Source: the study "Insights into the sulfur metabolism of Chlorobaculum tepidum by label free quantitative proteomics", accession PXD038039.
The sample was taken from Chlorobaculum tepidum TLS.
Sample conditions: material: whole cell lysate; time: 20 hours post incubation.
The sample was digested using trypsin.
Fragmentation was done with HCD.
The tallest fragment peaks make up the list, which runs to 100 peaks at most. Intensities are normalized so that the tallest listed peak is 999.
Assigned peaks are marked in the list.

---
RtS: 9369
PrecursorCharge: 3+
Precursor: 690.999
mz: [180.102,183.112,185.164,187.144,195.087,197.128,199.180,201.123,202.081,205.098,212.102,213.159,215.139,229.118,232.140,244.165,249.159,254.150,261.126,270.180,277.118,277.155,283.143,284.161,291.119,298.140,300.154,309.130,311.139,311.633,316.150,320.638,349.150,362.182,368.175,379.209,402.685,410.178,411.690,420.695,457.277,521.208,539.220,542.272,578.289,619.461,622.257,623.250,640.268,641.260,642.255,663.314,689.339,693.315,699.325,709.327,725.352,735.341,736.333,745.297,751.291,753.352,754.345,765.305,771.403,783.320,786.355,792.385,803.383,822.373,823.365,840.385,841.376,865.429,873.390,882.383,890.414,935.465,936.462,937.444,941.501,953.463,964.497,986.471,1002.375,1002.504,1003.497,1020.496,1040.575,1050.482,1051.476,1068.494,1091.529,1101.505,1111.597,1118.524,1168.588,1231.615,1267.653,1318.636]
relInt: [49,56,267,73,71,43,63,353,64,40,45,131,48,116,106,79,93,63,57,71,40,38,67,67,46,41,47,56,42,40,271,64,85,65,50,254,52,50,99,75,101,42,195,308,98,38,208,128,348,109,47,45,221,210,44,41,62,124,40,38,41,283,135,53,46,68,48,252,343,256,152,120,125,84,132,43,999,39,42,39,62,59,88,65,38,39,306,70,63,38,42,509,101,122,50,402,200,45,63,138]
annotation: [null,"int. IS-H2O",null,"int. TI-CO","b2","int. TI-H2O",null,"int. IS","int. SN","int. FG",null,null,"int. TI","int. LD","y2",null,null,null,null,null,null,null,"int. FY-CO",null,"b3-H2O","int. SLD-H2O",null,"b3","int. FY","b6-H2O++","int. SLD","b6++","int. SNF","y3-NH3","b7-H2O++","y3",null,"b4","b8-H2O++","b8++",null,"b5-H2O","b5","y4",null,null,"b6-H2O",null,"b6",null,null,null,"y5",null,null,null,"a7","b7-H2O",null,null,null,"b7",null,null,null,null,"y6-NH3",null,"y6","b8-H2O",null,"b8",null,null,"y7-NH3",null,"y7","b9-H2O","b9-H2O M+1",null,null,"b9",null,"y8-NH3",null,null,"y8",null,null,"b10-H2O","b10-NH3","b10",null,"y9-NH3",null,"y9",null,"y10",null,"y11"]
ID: HGNTETISLDISNFYFGR
Conf.: 99%
Elemental formula: C92H135N25O30
Monoisotopic mass: 2069.9807 Da
Intensity explained: 66%
Bond coverage: 15 of 17
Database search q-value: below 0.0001
From protein: Uncharacterized protein (CT1804, Q8KBI3)
Position in protein: 110-127
Species: Chlorobaculum tepidum
Residues the ladder does not order: H1-G2, G17-R18